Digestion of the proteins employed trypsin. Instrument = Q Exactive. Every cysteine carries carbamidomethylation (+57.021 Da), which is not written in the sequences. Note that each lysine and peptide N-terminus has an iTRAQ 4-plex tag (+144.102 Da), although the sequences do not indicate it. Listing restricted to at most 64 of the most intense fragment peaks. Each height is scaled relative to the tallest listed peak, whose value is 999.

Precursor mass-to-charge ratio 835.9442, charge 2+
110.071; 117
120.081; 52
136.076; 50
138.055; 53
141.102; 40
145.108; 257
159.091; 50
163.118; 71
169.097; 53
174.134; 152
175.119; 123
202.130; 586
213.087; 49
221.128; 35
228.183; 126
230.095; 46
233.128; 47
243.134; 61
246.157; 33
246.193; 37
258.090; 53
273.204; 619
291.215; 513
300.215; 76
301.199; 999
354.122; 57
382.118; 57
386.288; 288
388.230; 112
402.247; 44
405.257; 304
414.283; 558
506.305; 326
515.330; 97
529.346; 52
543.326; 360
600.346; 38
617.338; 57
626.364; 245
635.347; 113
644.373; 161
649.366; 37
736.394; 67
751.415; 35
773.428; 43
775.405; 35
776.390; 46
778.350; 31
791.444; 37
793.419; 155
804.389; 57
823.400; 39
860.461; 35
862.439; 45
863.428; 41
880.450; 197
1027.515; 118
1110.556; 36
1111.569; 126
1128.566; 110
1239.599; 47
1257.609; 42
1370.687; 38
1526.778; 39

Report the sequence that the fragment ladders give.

From precursor m/z 835.9442 and charge 2+, the neutral mass comes to 1669.874 Da.

y ions read from the C-terminal end; the starting point is water plus a proton (19.018):
y1 291.215: +272.197 = K(+144.10)
y2 405.257: +114.042 = N
y3 506.305: +101.048 = T
y4 635.347: +129.042 = E
y5 736.394: +101.047 = T
y6 793.419: +57.025 = G
y7 880.450: +87.031 = S
y8 1027.515: +147.065 = F
y9 1128.566: +101.051 = T
y10 1257.609: +129.043 = E
y11 1370.687: +113.078 = L/I
Delta (MH+ - last y): 300.19 = maybe R, or G + V, after taking off the terminal +144.10; order not shown

The b ladder begins at 1.007 (a proton) and is read from the N-terminus:
b1 202.130: +201.123 = G with the terminal +144.10
b2 301.199: +99.069 = V
b3 414.283: +113.084 = L/I
b4 543.326: +129.043 = E
b5 644.373: +101.047 = T
b6 791.444: +147.071 = F

The matching sequence is GVLETFSGTETNK, which has a calculated mass of 1669.877 Da. Note that the steps do not separate L from I.

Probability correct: 99%
Annotated peaks: 120.081 (imm. F); 145.108 (intact tag); 174.134 (a1); 202.130 (b1); 243.134 (int. LE); 273.204 (a2); 291.215 (y1); 301.199 (b2); 386.288 (a3); 388.230 (y2-NH3); 405.257 (y2); 414.283 (b3); 506.305 (y3); 515.330 (a4); 543.326 (b4); 617.338 (y4-H2O); 626.364 (b5-H2O); 635.347 (y4); 644.373 (b5); 736.394 (y5); 773.428 (b6-H2O); 775.405 (y6-H2O); 776.390 (y6-NH3); 791.444 (b6); 793.419 (y6); 860.461 (b7-H2O); 862.439 (y7-H2O); 863.428 (y7-NH3); 880.450 (y7); 1027.515 (y8); 1110.556 (y9-H2O); 1128.566 (y9); 1239.599 (y10-H2O); 1257.609 (y10); 1370.687 (y11)